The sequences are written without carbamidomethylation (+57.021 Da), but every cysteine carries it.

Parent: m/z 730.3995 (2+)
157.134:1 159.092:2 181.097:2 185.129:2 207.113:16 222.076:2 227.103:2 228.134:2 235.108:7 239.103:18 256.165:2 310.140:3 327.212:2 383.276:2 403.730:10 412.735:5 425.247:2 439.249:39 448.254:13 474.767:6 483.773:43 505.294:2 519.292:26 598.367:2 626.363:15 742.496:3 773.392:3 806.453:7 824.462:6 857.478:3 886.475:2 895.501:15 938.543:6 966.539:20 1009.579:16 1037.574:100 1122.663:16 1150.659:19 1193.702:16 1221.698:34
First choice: RIINEPTAAAIAYG
Probability correct: 0.75
Alternative assignments: RIINEPTAAALAYG [0.25]
Leucine and isoleucine cannot be told apart here.
Measured neutral mass: 1458.784 Da
Peak assignments for the leading candidate: 157.134 internal AI-CO, 185.129 internal AI, 207.113 internal AY-CO, 227.103 internal EP, 228.134 internal IN, 235.108 internal AY, 239.103 y2, 256.165 internal AAI, 310.140 y3, 383.276 b3, 403.730 b7-H2O++, 412.735 b7++, 439.249 b8-H2O++, 448.254 b8++, 474.767 b9-H2O++, 483.773 b9++, 519.292 b10++, 598.367 a5, 626.363 b5, 806.453 b7-H2O, 824.462 b7, 895.501 b8, 938.543 a9, 966.539 b9, 1009.579 a10, 1037.574 b10, 1122.663 a11, 1150.659 b11, 1193.702 a12, 1221.698 b12

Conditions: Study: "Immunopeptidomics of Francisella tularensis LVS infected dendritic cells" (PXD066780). No protease was added before measurement. Tandem mass spectra were obtained on Q Exactive.